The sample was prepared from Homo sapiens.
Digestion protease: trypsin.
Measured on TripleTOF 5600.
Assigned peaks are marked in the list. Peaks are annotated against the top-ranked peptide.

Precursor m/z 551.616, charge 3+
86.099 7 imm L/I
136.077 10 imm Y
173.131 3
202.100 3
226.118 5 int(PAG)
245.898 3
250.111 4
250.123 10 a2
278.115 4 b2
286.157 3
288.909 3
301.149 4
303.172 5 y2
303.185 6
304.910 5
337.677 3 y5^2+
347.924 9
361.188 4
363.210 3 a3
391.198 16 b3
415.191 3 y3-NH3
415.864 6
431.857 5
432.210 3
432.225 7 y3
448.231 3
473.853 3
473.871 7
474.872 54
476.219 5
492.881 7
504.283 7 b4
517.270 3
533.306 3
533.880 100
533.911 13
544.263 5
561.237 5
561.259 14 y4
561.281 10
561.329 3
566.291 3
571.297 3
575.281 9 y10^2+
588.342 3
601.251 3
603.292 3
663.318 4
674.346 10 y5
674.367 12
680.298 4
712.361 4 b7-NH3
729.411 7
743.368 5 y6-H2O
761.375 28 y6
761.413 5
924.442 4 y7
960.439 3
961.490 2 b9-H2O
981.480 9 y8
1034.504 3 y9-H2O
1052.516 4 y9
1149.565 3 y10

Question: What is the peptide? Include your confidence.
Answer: NYLLPAGYSLEEQR (very high)

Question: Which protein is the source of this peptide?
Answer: TP53-binding protein 1 (TP53BP1, Q12888), residues 1845 to 1858.

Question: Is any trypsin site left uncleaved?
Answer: No missed cleavages.